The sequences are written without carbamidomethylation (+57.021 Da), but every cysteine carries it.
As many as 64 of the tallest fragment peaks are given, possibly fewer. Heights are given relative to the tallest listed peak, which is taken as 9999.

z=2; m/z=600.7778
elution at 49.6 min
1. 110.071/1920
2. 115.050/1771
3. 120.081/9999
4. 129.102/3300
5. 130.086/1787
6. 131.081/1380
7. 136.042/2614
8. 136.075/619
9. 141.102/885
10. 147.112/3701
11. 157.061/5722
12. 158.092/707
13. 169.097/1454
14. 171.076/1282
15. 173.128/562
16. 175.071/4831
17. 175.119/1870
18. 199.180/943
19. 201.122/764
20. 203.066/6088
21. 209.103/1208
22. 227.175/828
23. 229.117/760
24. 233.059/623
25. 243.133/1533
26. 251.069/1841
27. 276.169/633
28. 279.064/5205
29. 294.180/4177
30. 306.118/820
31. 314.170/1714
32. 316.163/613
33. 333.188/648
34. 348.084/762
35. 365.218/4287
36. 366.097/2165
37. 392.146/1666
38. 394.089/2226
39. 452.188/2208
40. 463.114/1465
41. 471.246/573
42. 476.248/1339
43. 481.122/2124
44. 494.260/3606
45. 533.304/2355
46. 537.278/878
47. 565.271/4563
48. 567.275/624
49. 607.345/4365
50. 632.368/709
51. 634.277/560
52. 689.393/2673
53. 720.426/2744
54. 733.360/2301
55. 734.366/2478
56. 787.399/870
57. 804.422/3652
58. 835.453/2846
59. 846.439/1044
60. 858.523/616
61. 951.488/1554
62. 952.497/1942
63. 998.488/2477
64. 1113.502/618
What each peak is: 147.112 [y1 +K], 294.180 [y2 +F], 365.218 [y3 +A], 494.260 [y4 +E], 607.345 [y5 +L], 720.426 [y6 +L], 835.453 [y7 +D], 998.488 [y8 +M(+31.99)], 1113.502 [y9 +D], 203.066 [b2 +SD], 366.097 [b3 +M(+31.99)], 481.122 [b4 +D], 129.102 [y1-H2O], 130.086 [y1-NH3], 276.169 [y2-H2O], 476.248 [y4-H2O], 348.084 [b3-H2O], 463.114 [b4-H2O], 175.071 [a2], 199.180 [LL-CO internal], 201.122 [DL-CO internal], 227.175 [LL internal], 229.117 [DL internal], 243.133 [LE internal], 251.069 [DM(+31.99)-CO internal], 279.064 [DM(+31.99) internal], 314.170 [LEA internal], 392.146 [M(+31.99)DL internal], 394.089 [DM(+31.99)D internal], 471.246 [DLLE internal], 120.081 [Imm-F]
Proposed sequence: SDM(+31.99)DLLEAFK
Probability correct: 0.90
Elemental formula: C51H81N11O20S; Monoisotopic mass: 1199.5380 Da; Matched intensity: 60%; Bonds covered: 9 of 9; Stretches of unproven order: none

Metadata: Enzymatic digestion was performed using trypsin. Precursors were fragmented using HCD; instrument: Q Exactive.